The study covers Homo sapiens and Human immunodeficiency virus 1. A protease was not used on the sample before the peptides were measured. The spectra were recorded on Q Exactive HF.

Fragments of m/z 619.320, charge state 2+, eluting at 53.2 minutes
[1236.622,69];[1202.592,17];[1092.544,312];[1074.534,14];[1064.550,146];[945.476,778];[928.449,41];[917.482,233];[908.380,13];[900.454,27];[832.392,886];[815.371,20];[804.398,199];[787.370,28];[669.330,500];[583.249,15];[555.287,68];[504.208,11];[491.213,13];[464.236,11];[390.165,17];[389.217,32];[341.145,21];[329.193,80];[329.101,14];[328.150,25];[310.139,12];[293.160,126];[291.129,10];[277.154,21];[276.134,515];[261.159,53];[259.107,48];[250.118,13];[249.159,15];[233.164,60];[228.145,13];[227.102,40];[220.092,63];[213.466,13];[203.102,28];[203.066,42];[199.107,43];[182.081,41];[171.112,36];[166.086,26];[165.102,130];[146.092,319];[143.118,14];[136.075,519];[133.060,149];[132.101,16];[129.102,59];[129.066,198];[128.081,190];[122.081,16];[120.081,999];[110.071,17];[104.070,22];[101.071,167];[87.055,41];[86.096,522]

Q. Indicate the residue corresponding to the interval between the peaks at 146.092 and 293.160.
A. Peak-to-peak difference 147.068; matches phenylalanine (F), residue mass 147.068.

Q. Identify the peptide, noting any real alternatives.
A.
- RATPENYLFQ-(amid) | 99%

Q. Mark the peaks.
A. imm(L/I) 86.096 | imm(N) 87.055 | imm(Q) 101.071 | imm(F) 120.081 | y1-H2O 128.081 | y1-NH3 129.066 | imm(Y) 136.075 | y1 146.092 | internal TP-CO 171.112 | internal TP 199.107 | internal PE 227.102 | b2 228.145 | internal LF-CO 233.164 | internal YL-CO 249.159 | internal LF 261.159 | y2-NH3 276.134 | internal YL 277.154 | y2 293.160 | internal TPE-H2O 310.139 | internal TPE 328.150 | b3 329.193 | internal PEN 341.145 | y3-NH3 389.217 | b8-H2O++ 464.236 | internal PENY 504.208 | b5 555.287 | b6 669.330 | a7 804.398 | b7-NH3 815.371 | b7 832.392 | a8 917.482 | b8-NH3 928.449 | b8 945.476 | a9 1064.550 | b9-H2O 1074.534 | b9 1092.544

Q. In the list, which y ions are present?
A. y1 and y2.

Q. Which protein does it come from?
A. HLA class II histocompatibility antigen, DP beta 1 chain (HLA-DPB1, P04440, Homo sapiens), residues 30 to 39.